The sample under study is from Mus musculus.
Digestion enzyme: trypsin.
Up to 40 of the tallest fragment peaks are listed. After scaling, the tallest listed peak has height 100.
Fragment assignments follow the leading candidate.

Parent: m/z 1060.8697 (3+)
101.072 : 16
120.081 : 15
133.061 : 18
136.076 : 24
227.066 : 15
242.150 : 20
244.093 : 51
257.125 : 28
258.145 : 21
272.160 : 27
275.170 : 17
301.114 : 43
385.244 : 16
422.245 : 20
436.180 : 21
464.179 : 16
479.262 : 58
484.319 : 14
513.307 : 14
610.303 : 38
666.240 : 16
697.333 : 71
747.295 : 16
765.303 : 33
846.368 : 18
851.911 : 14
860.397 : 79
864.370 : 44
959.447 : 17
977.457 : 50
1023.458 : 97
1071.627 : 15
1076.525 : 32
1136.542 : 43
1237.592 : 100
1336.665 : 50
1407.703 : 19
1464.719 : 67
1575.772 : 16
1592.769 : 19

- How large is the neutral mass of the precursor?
  It is 3179.587 Da, since (m/z − 1.00728) × 3 gives that value.

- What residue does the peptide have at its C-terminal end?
  K (lysine).

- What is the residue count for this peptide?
  Residue count: 29.

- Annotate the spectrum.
  1237.592 (y10), 1023.458 (y8), 860.397 (y7), 697.333 (y6), 1464.719 (y13), 479.262 (y4), 244.093 (b2), 1336.665 (y11), 977.457 (b9), 864.370 (b8), 1136.542 (y9), 301.114 (b3), 610.303 (y5), 765.303 (b7), 1076.525 (b10), 257.125 (int(QQ)), 272.160 (int(TGL)), 136.076 (Y immonium), 436.180 (a4), 258.145 (y2-NH3), 242.150 (int(LQ)), 422.245 (y3), 1407.703 (y12), 1592.769 (y14), 846.368 (b8-H2O), 275.170 (y2), 959.447 (b9-H2O), 101.072 (Q immonium), 464.179 (b4), 747.295 (b7-H2O), 666.240 (b6), 385.244 (int(TGLL)), 120.081 (F immonium), 227.066 (b2-NH3), 851.911 (y15-H2O^2)

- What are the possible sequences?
  DQGYSDVVLVTGLLQQGAVTLYYSMGFQK (0.99)

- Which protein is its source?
  N-acetyltransferase 8 (Nat8, Q9JIY7), residues 167 to 195.

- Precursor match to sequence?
  The calculated m/z is 1060.8689, so the error is +0.7 ppm.

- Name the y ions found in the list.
  y2, y3, y4, y5, y6, y7, y8, y9, y10, y11, y12, y13 and y14.

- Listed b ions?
  b2, b3, b4, b6, b7, b8, b9 and b10.